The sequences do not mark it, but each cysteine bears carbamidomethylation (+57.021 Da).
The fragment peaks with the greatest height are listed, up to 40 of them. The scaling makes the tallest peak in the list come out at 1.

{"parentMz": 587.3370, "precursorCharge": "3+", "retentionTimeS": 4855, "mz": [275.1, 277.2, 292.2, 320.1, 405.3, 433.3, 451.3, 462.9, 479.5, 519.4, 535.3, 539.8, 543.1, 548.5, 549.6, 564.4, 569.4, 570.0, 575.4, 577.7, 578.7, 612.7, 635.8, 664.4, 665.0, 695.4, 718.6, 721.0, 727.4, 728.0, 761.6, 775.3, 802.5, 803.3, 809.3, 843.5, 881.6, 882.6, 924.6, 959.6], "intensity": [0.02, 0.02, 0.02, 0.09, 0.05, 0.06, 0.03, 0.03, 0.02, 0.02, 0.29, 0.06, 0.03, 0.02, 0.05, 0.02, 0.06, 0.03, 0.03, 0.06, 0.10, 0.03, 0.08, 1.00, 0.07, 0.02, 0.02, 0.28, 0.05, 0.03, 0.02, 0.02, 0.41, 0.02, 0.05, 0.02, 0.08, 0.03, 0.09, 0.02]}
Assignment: GVYLGVPTLVNQHGAVK[Label:13C(6)15N(2)] [99%]
Elemental formula: C74[13C]6H130N20[15N]2O22
Monoisotopic mass: 1758.9872 Da
Share of listed intensity explained: 64%
Backbone bonds with an ion: 4 of 16
Species: Staphylococcus aureus
Precursor neutral mass: 1758.989 Da
Residues the ladder does not order: G1-V2, G5-Q12, H13-K17
Peak labels: a3 = 292.2, b3 = 320.1, a4 = 405.3, b4 = 433.3, y5 = 519.4, y15^3+ = 535.3, y13^2+ = 664.4, y14^2+ = 721.0, y15^2+ = 802.5

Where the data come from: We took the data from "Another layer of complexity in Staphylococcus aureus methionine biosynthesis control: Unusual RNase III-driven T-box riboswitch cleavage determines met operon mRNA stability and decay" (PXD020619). The analysed material came from Staphylococcus aureus subsp. aureus str. Newman. Digestion was done with trypsin. Which fragmentation method? CID. Fragment m/z values are accurate only to about 0.5.